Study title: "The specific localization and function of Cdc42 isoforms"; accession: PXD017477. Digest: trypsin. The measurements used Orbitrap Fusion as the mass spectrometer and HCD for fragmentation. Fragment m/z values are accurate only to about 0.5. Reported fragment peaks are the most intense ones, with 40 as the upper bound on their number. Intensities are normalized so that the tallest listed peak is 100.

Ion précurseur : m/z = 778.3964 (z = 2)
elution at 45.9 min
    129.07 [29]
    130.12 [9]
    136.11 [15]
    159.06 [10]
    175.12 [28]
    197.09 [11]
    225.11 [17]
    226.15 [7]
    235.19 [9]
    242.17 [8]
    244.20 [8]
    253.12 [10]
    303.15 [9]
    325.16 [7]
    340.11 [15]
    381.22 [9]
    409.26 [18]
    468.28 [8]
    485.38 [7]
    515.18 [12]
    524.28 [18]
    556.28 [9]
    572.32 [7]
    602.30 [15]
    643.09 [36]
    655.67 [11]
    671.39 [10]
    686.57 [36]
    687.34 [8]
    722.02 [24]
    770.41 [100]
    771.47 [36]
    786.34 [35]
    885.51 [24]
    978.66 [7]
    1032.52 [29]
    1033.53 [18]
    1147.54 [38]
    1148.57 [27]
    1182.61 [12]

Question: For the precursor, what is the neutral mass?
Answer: Neutral mass: 1554.778 Da; formula: (m/z − 1.00728) × 2.

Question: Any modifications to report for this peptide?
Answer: No, nothing to report.

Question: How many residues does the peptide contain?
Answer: 14 amino acid residues.

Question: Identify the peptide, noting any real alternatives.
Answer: IASHDFDPTGLVQR - 99%

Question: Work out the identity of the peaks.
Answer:
175.12: y1 +R
303.15: y2 +Q
515.18: y4 +LV
572.32: y5 +G
770.41: y7 +PT
885.51: y8 +D
1032.52: y9 +F
1147.54: y10 +D
643.09: y11++ +H
686.57: y12++ +S
722.02: y13++ +A
409.26: b4
524.28: b5 +D
671.39: b6 +F
786.34: b7 +D
244.20: a3
381.22: a4
771.47: y7 iso1
1033.53: y9 iso1
1148.57: y10 iso1

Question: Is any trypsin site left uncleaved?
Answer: No missed cleavages.

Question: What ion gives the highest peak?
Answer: For m/z 770.41, the assignment is y7: the last 7 residues (PTGLVQR), charge 1+.

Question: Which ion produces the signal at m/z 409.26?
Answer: The m/z 409.26 peak is b4, meaning the first 4 residues (IASH), charge 1+.